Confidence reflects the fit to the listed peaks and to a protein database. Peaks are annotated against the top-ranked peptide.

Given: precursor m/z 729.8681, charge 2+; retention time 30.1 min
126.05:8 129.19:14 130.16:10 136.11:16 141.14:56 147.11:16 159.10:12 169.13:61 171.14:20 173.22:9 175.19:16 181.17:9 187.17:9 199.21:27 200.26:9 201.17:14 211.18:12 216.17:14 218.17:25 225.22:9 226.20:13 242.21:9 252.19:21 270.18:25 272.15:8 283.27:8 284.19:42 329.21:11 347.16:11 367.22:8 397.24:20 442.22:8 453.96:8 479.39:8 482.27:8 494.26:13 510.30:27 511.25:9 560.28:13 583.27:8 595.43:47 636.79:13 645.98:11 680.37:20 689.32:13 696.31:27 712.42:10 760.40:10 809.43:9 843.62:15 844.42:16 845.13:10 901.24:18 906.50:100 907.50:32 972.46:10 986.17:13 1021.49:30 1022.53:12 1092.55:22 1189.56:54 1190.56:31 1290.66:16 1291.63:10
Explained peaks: y1-H2O (129.19), Y immonium (136.11), a2 (141.14), y1 (147.11), W immonium (159.10), b2 (169.13), y2-NH3 (201.17), y2 (218.17), a3 (242.21), b3-H2O (252.19), b3 (270.18), y3-H2O (329.21), y3 (347.16), b4 (367.22), y7^2 (453.96), y4 (510.30), y4 isotope (511.25), y10^2 (595.43), y11^2 (645.98), y5 (696.31), y6 (809.43), y7 (906.50), y7 isotope (907.50), y8 (1021.49), y8 isotope (1022.53), y9 (1092.55), y10 (1189.56), y10 isotope (1190.56), y11 (1290.66), y11 isotope (1291.63)
Best hit: APTPADPLWYEAK
How sure: 99%
Formula: C69H99N15O20
Calculated monoisotopic mass: 1457.7191 Da
Explained intensity: 62%
Backbone bonds with an ion: 11 of 12
From protein: Retinoic acid early-inducible protein 1-gamma (Raet1c, O08604)
Protein positions: 43-55
Taxon: Mus musculus
Order not shown by the fragments: A1-P2

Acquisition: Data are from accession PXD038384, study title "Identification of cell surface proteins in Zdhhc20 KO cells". Sample origin: Mus musculus. Conditions of this sample: material: pancreatic cancer cells; genotype: wild type (parental); extract: cell surface biotinylation enrichment. Enzyme used for proteolysis: trypsin. Fragment spectra were generated by HCD and measured on Orbitrap Fusion Lumos. MS2 resolution: low (0.5 m/z tolerance).